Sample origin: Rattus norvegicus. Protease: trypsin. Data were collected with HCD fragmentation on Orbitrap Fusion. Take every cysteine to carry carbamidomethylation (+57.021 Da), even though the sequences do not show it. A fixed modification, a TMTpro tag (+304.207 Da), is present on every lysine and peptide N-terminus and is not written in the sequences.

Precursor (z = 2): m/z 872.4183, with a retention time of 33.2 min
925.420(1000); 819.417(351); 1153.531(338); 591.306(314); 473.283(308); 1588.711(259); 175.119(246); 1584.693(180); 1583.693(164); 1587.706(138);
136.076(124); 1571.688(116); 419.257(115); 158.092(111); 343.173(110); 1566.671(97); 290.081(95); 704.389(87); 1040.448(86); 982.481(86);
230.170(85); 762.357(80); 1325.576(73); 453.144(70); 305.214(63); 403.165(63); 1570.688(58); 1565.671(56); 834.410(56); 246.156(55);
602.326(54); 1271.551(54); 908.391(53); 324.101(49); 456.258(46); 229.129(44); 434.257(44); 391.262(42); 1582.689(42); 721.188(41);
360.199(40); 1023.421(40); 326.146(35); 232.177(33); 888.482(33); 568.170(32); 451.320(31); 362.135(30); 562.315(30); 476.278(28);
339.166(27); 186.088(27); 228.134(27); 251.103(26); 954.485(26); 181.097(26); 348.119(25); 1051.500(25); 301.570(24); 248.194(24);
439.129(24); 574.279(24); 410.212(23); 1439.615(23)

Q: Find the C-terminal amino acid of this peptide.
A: Arginine, R.

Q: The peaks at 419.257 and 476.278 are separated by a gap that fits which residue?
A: Spacing 57.021 -> glycine (G), residue mass 57.021.

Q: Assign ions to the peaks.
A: 925.420 [y7]; 819.417 [b5]; 1153.531 [y9]; 591.306 [b3]; 473.283 [y4]; 175.119 [y1]; 136.076 [imm(Y)]; 419.257 [b1]; 158.092 [y1-NH3]; 343.173 [y3-NH3]; 290.081 [internal CE]; 704.389 [b4]; 1040.448 [y8]; 982.481 [b6]; 762.357 [y6]; 1325.576 [y11]; 453.144 [internal YCE]; 305.214 [cleaved tag]; 403.165 [internal CEL]; 246.156 [y2]; 602.326 [y5]; 1271.551 [b8]; 908.391 [y7-NH3]; 324.101 [internal YC]; 456.258 [y4-NH3]; 229.129 [y2-NH3]; 391.262 [a1]; 360.199 [y3]; 1023.421 [y8-NH3]; 568.170 [internal DYCE]; 476.278 [b2]; 186.088 [internal NA]; 228.134 [internal LN]; 954.485 [a6]; 439.129 [internal DYC]; 574.279 [b3-NH3]

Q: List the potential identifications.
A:
* NGDIDYCELNAR, probability 0.99

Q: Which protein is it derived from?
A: Neurexin-1 (Nrxn1, Q63372), residues 908 to 919; it is shared, with other genes numbering 1.

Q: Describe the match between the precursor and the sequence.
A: Using the theoretical m/z of 872.4182, one obtains an error of +0.1 ppm.